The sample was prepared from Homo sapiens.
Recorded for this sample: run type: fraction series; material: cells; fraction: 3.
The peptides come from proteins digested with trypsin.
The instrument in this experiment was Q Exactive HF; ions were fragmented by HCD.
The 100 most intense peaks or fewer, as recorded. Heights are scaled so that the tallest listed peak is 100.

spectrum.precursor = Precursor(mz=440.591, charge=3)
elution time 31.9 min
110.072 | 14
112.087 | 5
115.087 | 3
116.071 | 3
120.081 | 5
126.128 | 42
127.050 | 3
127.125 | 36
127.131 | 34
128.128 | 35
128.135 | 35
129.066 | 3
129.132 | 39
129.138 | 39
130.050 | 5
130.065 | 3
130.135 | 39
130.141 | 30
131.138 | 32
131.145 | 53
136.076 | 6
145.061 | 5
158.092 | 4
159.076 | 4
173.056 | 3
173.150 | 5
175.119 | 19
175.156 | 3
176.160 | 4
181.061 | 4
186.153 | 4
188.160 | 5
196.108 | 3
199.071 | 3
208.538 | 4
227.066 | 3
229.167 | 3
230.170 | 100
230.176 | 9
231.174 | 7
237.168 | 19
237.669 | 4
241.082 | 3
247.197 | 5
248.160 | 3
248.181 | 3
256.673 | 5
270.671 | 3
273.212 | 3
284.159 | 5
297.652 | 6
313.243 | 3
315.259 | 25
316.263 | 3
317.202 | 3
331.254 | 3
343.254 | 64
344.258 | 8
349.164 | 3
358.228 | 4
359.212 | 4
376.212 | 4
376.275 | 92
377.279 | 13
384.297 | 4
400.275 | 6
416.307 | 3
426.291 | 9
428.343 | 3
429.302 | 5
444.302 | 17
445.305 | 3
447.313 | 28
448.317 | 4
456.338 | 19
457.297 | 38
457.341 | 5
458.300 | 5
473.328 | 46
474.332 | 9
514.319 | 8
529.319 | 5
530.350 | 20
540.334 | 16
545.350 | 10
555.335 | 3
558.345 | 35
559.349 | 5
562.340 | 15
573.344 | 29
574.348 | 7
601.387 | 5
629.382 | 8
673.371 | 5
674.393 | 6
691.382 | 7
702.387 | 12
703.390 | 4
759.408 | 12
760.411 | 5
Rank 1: (+229.16)-LNTAEDAK(+229.16), high
Mods: a TMT 6/10/11-plex tag on the N-terminus and a TMT 6/10/11-plex tag on K8
Molecular formula: C51[13C]8H100N12[15N]2O19
Monoisotopic mass: 1318.7498 Da
Share of listed intensity explained: 67%
Protein: Ran GTPase-activating protein 1 (RANGAP1, P46060)
Position in protein: 32-39
Species: Homo sapiens
Measured neutral mass: 1318.751 Da
Explained peaks:
mz,ion
126.128,reporter
127.125,reporter
127.131,reporter
128.128,reporter
128.135,reporter
129.132,reporter
129.138,reporter
130.135,reporter
130.141,reporter
131.138,reporter
131.145,reporter
230.170,cleaved tag
231.174,cleaved tag iso1
315.259,a(1)
316.263,a(1) iso1
343.254,b(1)
344.258,b(1) iso1
376.275,y(1)
377.279,y(1) iso1
429.302,a(2)
447.313,y(2)
448.317,y(2) iso1
457.297,b(2)
458.300,b(2) iso1
530.350,a(3)
540.334,b(3)-H2O
558.345,b(3)
559.349,b(3) iso1
562.340,y(3)
601.387,a(4)
629.382,b(4)
673.371,y(4)-H2O
691.382,y(4)